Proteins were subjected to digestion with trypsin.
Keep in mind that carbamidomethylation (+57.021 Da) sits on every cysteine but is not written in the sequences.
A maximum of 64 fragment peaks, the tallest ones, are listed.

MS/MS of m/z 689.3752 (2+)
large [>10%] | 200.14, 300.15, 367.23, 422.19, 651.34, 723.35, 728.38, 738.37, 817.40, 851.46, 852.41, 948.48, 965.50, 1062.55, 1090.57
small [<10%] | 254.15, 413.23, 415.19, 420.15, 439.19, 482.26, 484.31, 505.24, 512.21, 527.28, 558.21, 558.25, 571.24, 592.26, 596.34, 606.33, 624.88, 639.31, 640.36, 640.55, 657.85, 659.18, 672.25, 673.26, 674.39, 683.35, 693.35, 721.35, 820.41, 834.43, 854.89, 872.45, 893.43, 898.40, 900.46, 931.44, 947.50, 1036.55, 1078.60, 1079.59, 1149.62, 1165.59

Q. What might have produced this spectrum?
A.
  LDALNLSNNYIK - 99%

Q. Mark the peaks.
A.
b3 300.15
b4 413.23
int(NNYI) 505.24
b5 527.28
b6 640.36
y5 651.34
y6-NH3 721.35
y6 738.37
y7-NH3 834.43
y7 851.46
y8-H2O 947.50
y8-NH3 948.48
y8 965.50
y9 1078.60
y10 1149.62